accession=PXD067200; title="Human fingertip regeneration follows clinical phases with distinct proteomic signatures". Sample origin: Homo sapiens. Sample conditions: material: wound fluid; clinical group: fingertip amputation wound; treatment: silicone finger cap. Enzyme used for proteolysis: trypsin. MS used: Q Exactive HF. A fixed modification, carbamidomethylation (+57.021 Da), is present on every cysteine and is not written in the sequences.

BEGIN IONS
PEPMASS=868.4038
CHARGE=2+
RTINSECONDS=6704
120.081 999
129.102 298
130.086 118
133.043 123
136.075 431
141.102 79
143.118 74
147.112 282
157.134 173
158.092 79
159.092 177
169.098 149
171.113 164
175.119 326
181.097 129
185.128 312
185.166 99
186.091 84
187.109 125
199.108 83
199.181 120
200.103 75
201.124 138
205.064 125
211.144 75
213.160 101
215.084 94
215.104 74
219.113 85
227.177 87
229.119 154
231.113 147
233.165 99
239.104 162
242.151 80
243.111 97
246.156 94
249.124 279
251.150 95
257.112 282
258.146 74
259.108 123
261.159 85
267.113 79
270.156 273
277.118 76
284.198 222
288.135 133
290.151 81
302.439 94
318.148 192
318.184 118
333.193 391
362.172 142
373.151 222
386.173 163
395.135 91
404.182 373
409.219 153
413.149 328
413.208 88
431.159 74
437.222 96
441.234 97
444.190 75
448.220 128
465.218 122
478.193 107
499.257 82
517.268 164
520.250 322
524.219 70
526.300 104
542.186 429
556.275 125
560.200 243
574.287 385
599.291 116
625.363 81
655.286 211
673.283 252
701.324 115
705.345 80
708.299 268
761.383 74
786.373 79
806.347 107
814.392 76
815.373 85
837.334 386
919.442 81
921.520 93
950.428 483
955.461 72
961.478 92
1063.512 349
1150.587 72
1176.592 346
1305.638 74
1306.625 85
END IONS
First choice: M(+15.99)GPT(+27.99)ELLIEMEDWK (prob. 70%); (+27.99)-M(+15.99)GPTELLIEMEDWK (prob. 10%)
These differ only in where the modification sits.
Observed mass: 1734.793 Da
Matched peaks for the leading candidate: 950.428 = y7; 542.186 = b5-H2O; 333.193 = y2; 837.334 = y6; 1063.512 = y8; 1176.592 = y9; 413.149 = b4-H2O; 129.102 = y1-H2O; 147.112 = y1; 708.299 = y5; 673.283 = b6; 560.200 = b5; 655.286 = b6-H2O; 159.092 = imm W; 448.220 = y3; 205.064 = b2; 130.086 = y1-NH3; 786.373 = b7; 1305.638 = y10; 431.159 = b4